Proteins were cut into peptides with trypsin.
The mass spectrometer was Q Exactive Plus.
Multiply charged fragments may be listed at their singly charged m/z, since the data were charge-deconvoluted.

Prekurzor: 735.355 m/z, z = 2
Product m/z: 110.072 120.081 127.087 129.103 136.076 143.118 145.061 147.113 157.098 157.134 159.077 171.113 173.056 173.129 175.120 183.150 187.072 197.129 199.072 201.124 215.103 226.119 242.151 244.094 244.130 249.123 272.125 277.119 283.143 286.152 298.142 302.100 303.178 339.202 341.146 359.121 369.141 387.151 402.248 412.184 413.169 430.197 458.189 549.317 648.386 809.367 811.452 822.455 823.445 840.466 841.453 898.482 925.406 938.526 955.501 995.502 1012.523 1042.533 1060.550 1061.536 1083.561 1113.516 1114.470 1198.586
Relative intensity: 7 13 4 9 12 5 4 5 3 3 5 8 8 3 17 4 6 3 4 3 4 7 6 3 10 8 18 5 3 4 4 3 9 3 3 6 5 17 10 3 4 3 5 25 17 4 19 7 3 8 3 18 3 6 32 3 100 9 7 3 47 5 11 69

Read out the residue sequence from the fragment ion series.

Precursor m/z 735.355, charge 2+, neutral mass 1468.695 Da.

The y series goes from the C-terminus, and its starting value is water plus a proton (19.018):
y1 175.120: +156.102 = R
y2 303.178: +128.058 = Q
y3 402.248: +99.070 = V
y4 549.317: +147.069 = F
y5 648.386: +99.069 = V
y6 811.452: +163.066 = Y
y7 898.482: +87.030 = S
y8 955.501: +57.019 = G
y9 1012.523: +57.022 = G
y10 1083.561: +71.038 = A
y11 1198.586: +115.025 = D
Interval from the last y ion to the full peptide (MH+): 271.12 = a gap that may be D + R (this step gives no order)

b ions in order from the N-terminus, measured from a proton (1.007):
b2 173.056: +172.049 = a gap that may be D + G (this step gives no order)
b3 272.125: +99.069 = V
b4 387.151: +115.026 = D
b5 458.189: +71.038 = A

From these steps alone: <gap 172.049>VDAGGSYVFVQR.

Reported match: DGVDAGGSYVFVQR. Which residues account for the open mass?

Gap 172.049 -> DG (172.048)
The peptide's calculated mass is 1468.695 Da.

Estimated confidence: high
Explained peaks: 175.120 (y_1), 303.178 (y_2), 402.248 (y_3), 549.317 (y_4), 648.386 (y_5), 811.452 (y_6), 898.482 (y_7), 955.501 (y_8), 1012.523 (y_9), 1083.561 (y_10), 1198.586 (y_11), 173.056 (b_2), 272.125 (b_3), 387.151 (b_4), 458.189 (b_5), 286.152 (y_2-NH3), 995.502 (y_9-NH3), 369.141 (b_4-H2O), 145.061 (a_2), 244.130 (a_3), 430.197 (a_5), 129.103 (internal GV-CO), 157.098 (internal GV), 159.077 (internal DA-CO), 187.072 (internal DA), 215.103 (internal VD), 244.094 (internal DAG), 120.081 (imm F), 136.076 (imm Y)